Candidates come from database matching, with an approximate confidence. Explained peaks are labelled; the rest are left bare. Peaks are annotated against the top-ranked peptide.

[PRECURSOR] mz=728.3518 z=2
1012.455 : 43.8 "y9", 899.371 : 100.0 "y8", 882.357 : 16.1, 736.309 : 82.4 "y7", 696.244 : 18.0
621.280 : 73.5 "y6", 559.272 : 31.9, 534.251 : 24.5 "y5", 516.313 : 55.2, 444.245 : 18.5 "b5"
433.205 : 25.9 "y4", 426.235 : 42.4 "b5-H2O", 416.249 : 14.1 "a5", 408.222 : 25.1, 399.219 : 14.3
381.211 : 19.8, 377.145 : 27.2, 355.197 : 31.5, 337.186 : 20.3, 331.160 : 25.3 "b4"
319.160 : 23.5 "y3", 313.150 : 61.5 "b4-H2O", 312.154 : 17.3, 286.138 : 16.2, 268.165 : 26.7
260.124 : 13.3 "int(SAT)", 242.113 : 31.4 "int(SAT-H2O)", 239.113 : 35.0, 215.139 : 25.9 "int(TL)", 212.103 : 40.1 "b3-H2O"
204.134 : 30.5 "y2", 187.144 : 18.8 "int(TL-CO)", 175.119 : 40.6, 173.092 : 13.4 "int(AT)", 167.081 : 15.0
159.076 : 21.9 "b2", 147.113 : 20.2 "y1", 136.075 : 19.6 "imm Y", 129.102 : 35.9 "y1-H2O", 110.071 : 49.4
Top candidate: ASATLIYN[Deamidated]STNDGK (prob. 0.99)
Modifications: deamidation on N8 | Calculated monoisotopic mass: 1454.6889 Da | Precursor mass error: +0.1 ppm | Share of listed intensity explained: 64% | Cleavages seen: 11 of 13 | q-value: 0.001 | Precursor neutral mass: 1454.689 Da | Stretches of unproven order: A1-S2, A3-T4

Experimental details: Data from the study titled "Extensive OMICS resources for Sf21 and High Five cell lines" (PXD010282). The study covers Spodoptera frugiperda and Trichoplusia ni. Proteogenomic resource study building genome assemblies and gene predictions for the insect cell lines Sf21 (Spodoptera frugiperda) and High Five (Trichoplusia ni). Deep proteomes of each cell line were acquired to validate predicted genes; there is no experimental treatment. Sample conditions: strain: Sf21; material: cells; extract: tryptic peptides, high pH reversed-phase prefractionated; method: MaxQuant Andromeda peak list, HCD FTMS. The peptides come from proteins digested with trypsin. Fragment peaks have been charge-reduced to 1+ wherever their charge could be determined.